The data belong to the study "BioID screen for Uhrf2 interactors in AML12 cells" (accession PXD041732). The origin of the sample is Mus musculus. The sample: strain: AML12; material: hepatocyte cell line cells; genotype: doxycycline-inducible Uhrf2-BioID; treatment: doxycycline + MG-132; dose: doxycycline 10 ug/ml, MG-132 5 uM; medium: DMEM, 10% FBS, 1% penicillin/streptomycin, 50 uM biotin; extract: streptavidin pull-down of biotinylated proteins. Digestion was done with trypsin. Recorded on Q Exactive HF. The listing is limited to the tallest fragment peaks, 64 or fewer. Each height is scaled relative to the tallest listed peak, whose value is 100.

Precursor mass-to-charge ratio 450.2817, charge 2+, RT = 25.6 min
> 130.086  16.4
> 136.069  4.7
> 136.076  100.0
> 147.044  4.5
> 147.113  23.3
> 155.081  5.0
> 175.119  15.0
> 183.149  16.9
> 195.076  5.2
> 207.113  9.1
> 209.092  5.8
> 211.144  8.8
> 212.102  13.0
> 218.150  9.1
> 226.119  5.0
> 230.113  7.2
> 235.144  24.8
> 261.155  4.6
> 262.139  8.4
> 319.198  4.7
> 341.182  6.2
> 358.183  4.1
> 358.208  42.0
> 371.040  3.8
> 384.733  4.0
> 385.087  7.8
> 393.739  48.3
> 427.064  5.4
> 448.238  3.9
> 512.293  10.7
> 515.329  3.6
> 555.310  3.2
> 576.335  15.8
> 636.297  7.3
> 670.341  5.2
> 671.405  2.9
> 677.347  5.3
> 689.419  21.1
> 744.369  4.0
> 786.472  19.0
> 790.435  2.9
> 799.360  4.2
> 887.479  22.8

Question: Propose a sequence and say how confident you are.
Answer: LPLKETAK (secure, 99%)

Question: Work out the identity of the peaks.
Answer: y7^2 (393.739), y1 (147.113), y6 (689.419), y7 (786.472), a2 (183.149), y1-NH3 (130.086), y5 (576.335), y2 (218.150), b2 (211.144), y3 (319.198), y7-H2O^2 (384.733), y4 (448.238), y6-H2O (671.405)

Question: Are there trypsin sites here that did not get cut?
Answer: 1, namely after K4.